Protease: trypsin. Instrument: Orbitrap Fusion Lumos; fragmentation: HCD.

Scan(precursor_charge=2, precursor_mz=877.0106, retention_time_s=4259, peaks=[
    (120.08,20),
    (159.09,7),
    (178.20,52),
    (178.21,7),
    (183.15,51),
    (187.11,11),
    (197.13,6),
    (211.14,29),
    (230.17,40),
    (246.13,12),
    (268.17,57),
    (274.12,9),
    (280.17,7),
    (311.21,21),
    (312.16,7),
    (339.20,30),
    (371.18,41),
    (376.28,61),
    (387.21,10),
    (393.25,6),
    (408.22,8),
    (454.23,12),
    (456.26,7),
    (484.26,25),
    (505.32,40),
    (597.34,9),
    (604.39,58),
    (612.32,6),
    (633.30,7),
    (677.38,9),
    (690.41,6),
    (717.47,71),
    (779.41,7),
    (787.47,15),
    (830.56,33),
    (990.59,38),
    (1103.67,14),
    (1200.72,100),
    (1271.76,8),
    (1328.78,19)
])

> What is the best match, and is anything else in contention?
DVPLGAPLC[Carbamidomethyl]IIVEK[TMT6plex]
Match confidence: 0.99

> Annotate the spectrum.
| m/z | ion |
|---|---|
| 1200.72 | y_8 |
| 717.47 | y_4 |
| 376.28 | y_1 |
| 604.39 | y_3 |
| 268.17 | int PLG |
| 183.15 | int PL-CO |
| 371.18 | int PLC[Carbamidomethyl] |
| 505.32 | y_2 |
| 230.17 | tag ion |
| 990.59 | y_6 |
| 830.56 | y_5 |
| 339.20 | int PLGA |
| 211.14 | int PL |
| 484.26 | int PLC[Carbamidomethyl]I |
| 1328.78 | y_10 |
| 1103.67 | y_7 |
| 246.13 | int LC[Carbamidomethyl]-CO |
| 187.11 | a_2 |
| 387.21 | int LC[Carbamidomethyl]I |
| 597.34 | int PLC[Carbamidomethyl]II |
| 274.12 | int LC[Carbamidomethyl] |
| 1271.76 | y_9 |
| 312.16 | b_3 |
| 197.13 | int VP |

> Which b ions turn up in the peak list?
b3.

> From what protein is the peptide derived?
Dihydrolipoyllysine-residue acetyltransferase component of pyruvate dehydrogenase complex, mitochondrial (Dlat, Q8BMF4), residues 282 to 295.

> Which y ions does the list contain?
y1, y2, y3, y4, y5, y6, y7, y8, y9 and y10.